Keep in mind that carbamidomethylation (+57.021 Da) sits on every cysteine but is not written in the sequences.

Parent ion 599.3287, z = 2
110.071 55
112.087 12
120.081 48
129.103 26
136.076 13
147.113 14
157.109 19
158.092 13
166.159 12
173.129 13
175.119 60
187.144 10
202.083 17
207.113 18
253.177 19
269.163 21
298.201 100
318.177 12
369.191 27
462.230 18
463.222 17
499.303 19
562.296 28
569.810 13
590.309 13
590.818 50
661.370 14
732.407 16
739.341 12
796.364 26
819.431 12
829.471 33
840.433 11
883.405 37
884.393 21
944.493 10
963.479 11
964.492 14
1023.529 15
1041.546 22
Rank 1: RPDYALLGHR [99%]
Formula: C53H84N18O14
Theoretical neutral mass: 1196.6414 Da
Explained intensity: 38%
Cleavages seen: 5 of 9
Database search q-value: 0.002
Organism: Homo sapiens
Measured neutral mass: 1196.643 Da
Order not shown by the fragments: Y4-L7, G8-H9
Fragment matches: 110.071 (immonium H); 112.087 (immonium R-17); 136.076 (immonium Y); 157.109 (y1-18); 158.092 (y1-17); 175.119 (y1); 369.191 (b3); 463.222 (DYAL internal); 590.818 (precursor-17^2+); 829.471 (b7); 944.493 (y8); 1023.529 (b9); 1041.546 (y9)

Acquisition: Sample source (organism): Homo sapiens. Sample conditions: material: urine; method: Orbitrap Exploris 480, FAIMS 3 compensation voltages, 180 min gradient. The protein sample was treated with trypsin for digestion. The experiment used HCD for fragmentation.